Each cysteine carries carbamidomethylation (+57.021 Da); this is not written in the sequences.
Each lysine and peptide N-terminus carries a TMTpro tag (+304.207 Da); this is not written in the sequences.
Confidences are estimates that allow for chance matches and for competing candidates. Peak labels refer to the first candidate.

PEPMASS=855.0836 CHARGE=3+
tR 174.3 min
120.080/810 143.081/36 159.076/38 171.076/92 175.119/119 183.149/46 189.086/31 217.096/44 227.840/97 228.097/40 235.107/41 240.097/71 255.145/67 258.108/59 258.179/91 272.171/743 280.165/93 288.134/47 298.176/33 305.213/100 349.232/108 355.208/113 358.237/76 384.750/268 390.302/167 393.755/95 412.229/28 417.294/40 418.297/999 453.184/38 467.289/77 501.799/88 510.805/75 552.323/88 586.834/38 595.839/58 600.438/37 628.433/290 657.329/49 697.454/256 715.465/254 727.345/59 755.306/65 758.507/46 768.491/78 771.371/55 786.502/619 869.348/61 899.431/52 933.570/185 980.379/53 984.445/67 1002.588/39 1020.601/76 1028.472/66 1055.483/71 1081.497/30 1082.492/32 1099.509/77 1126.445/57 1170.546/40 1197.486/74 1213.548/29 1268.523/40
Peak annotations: [(120.080, "F immonium"), (143.081, "internal AA"), (159.076, "internal SA"), (171.076, "internal ST-H2O"), (175.119, "y1"), (189.086, "internal ST"), (217.096, "internal FS-H2O"), (235.107, "internal FS"), (240.097, "internal EQ-H2O"), (255.145, "y2-NH3"), (258.108, "internal EQ"), (272.171, "y2"), (280.165, "internal PIS-H2O"), (298.176, "internal PIS"), (305.213, "whole tag"), (355.208, "y3-H3PO4"), (390.302, "a1"), (418.297, "b1"), (453.184, "y3"), (600.438, "a3"), (628.433, "b3"), (657.329, "y6-H3PO4"), (697.454, "b4-H2O"), (715.465, "b4"), (755.306, "y6"), (758.507, "a5"), (768.491, "b5-H2O"), (771.371, "y7-H3PO4"), (786.502, "b5"), (869.348, "y7"), (899.431, "y8-H3PO4"), (933.570, "b6"), (980.379, "y8-NH3"), (1002.588, "b7-H2O"), (1020.601, "b7"), (1028.472, "y9-H3PO4"), (1099.509, "y10-H3PO4"), (1126.445, "y9"), (1170.546, "y11-H3PO4"), (1197.486, "y10"), (1268.523, "y11")]
Peptide: IPISAFSTSSAAEQNSNTT[Phospho]PR, 99%
Bond coverage: 14 of 20; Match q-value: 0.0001; From protein: Activating transcription factor 7-interacting protein 1 (ATF7IP, Q6VMQ6); Protein's organism: Homo sapiens; Observed mass: 2562.229 Da; Residues the ladder does not order: P2-I3, T8-S10, E13-Q14, S16-T18

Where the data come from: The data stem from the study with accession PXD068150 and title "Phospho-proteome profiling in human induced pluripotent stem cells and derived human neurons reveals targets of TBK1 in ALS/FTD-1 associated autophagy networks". Source organism: Homo sapiens. Experimental condition: method: TMTpro 18-plex, Orbitrap HCD MS2. Protein digestion was performed with trypsin. Fragmentation mode: HCD.